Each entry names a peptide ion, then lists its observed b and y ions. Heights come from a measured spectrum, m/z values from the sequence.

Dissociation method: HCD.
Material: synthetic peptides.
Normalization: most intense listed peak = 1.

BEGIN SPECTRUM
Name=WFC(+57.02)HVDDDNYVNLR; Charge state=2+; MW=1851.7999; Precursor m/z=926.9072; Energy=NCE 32
m/z	相対強度	帰属
1123.501	1.000	y9
1222.570	0.660	y10
778.421	0.440	y6
1359.629	0.390	y11
680.318	0.340	y11 2+
1008.474	0.310	y8
893.448	0.280	y7
1519.659	0.220	y12
175.119	0.200	y1
494.186	0.200	b3
334.155	0.180	b2
760.333	0.180	y12 2+
501.314	0.140	y4
730.313	0.140	b5
402.246	0.130	y3
288.203	0.120	y2
631.245	0.120	b4
END SPECTRUM

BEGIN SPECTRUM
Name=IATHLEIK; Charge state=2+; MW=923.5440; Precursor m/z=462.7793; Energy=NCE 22
m/z	相対強度	帰属
740.430	1.000	y6
370.719	0.970	y6 2+
665.362	0.710	b6
406.237	0.670	y7 2+
260.197	0.650	y2
811.467	0.550	y7
185.128	0.490	b2
639.382	0.280	y5
778.446	0.250	b7
147.113	0.210	y1
502.324	0.160	y4
389.239	0.090	y3
286.176	0.080	b3
320.195	0.080	y5 2+
423.235	0.080	b4
536.319	0.080	b5
END SPECTRUM

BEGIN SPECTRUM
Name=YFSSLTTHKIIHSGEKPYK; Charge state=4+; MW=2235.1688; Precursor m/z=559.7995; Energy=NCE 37
m/z	相対強度	帰属
407.229	1.000	y3
147.113	0.670	y1
808.420	0.670	y7
945.479	0.460	y8
473.243	0.330	y8 2+
819.952	0.300	y14 2+
1171.647	0.300	y10
535.324	0.260	y4
1058.563	0.260	y9
721.388	0.250	y6
270.145	0.240	y7 3+
876.494	0.240	y15 2+
311.139	0.230	b2
310.176	0.220	y2
769.428	0.220	y13 2+
586.327	0.210	y10 2+
718.904	0.200	y12 2+
642.686	0.180	y17 3+
650.375	0.170	y11 2+
584.665	0.160	y15 3+
546.970	0.150	y14 3+
613.676	0.130	y16 3+
920.010	0.120	y16 2+
1299.742	0.110	y11
469.224	0.100	b8 2+
513.288	0.090	y13 3+
963.526	0.080	y17 2+
241.134	0.070	y6 3+
END SPECTRUM

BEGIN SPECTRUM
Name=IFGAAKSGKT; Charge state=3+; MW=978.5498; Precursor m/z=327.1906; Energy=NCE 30
m/z	相対強度	帰属
719.405	1.000	y8
120.066	0.910	y1
392.214	0.860	y4
591.346	0.670	y6
360.206	0.540	y8 2+
520.309	0.520	y5
662.383	0.340	y7
331.695	0.250	y7 2+
296.177	0.240	y6 2+
248.160	0.190	y2
305.182	0.170	y3
433.740	0.170	y9 2+
261.160	0.130	b2
318.181	0.110	b3
260.658	0.090	y5 2+
END SPECTRUM

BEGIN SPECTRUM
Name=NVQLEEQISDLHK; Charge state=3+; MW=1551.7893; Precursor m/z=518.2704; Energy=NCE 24
m/z	相対強度	帰属
670.346	1.000	y11 2+
606.317	0.428	y10 2+
214.119	0.405	b2
599.315	0.381	y5
712.399	0.179	y6
549.775	0.131	y9 2+
342.177	0.107	b3
1098.543	0.083	y9
719.880	0.071	y12 2+
284.172	0.060	y2
397.256	0.060	y3
485.254	0.060	y8 2+
512.283	0.060	y4
840.457	0.060	y7
969.500	0.060	y8
147.113	0.048	y1
455.261	0.048	b4
584.304	0.048	b5
841.405	0.048	b7
300.161	0.036	y5 2+
356.703	0.024	y6 2+
420.732	0.024	y7 2+
713.346	0.024	b6
END SPECTRUM

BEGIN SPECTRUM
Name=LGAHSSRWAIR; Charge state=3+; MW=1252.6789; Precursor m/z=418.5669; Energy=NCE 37
m/z	相対強度	帰属
175.119	1.000	y1
570.805	0.950	y10 2+
438.246	0.930	y7 2+
506.775	0.370	y8 2+
171.113	0.310	b2
545.319	0.310	y4
542.294	0.180	y9 2+
359.240	0.170	y3
394.730	0.160	y6 2+
288.203	0.110	y2
553.273	0.080	b6
351.214	0.050	y5 2+
966.490	0.050	b9
483.749	0.030	b9 2+
END SPECTRUM

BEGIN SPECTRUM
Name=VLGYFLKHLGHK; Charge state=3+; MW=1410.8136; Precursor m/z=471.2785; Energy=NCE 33
m/z	相対強度	帰属
600.338	1.000	y10 2+
591.336	0.770	y5
656.880	0.530	y11 2+
719.431	0.420	y6
490.295	0.310	y8 2+
832.515	0.310	y7
213.160	0.250	b2
979.584	0.210	y8
341.193	0.190	y3
454.277	0.190	y4
571.827	0.160	y9 2+
147.113	0.130	y1
284.172	0.100	y2
416.761	0.080	y7 2+
360.219	0.040	y6 2+
270.181	0.030	b3
296.172	0.010	y5 2+
END SPECTRUM